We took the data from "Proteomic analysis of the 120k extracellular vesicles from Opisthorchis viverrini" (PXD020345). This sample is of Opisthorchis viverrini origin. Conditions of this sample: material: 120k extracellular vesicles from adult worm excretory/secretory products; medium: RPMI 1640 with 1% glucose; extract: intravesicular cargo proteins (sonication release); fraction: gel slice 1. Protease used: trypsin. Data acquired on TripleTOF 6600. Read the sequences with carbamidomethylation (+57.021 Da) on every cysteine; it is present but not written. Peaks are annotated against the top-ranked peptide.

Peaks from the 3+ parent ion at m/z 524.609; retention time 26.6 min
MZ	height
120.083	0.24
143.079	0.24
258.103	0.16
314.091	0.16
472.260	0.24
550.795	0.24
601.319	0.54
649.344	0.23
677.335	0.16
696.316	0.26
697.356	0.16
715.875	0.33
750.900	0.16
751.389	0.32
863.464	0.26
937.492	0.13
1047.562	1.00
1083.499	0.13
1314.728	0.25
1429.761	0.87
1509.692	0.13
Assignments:
937.492	y(7)
550.795	y(8)++ +Y
601.319	y(9)++ +T
1314.728	y(10) +I
1429.761	y(11) +D
750.900	y(12)++ +A
143.079	b(2) +AA
258.103	b(3) +D
649.344	y(10)-NH3++
120.083	immonium F
Leading candidate: AADITYLKPYFNR
Est. probability: 0.99
Modifications: none; Theoretical neutral mass: 1570.8144 Da; Explained intensity: 49%; Cleavages seen: 6 of 12; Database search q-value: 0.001; Measured neutral mass: 1570.805 Da; Residues whose order the peaks leave open: L7-R13